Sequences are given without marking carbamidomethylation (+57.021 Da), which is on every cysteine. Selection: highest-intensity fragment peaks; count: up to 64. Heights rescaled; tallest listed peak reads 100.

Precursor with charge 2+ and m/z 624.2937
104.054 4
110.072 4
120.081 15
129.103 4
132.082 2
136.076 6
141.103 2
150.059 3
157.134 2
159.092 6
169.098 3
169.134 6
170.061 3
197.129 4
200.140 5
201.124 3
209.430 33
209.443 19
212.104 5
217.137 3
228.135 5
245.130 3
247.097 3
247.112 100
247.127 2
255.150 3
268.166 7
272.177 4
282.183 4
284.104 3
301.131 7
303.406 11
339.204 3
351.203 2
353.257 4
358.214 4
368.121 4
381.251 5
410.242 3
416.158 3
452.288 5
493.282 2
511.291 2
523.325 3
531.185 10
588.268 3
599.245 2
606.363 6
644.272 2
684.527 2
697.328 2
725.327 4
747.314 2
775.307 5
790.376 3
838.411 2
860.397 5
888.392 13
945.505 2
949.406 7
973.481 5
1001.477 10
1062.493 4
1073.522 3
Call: YHDDPFLIPM (confident, 99%)
Formula: C59H82N12O16S; Precursor mass error: +2.9 ppm; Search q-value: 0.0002; Precursor neutral mass: 1246.573 Da; Termini: one end was not made by the enzyme
Peak assignments:
y1 150.059
y2 247.112
b2 301.131
b3 416.158
b4 531.185
b6 775.307
b7 888.392
b8 1001.477
a6 747.314
a7 860.397
a8 973.481
int(PF) 245.130
int(PFL) 358.214
int(HDD) 368.121
imm(M) 104.054
imm(H) 110.072
imm(F) 120.081
imm(Y) 136.076

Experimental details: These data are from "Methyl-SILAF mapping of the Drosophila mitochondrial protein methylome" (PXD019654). Species: Drosophila melanogaster. Digestion: trypsin. Fragmentation was done with HCD.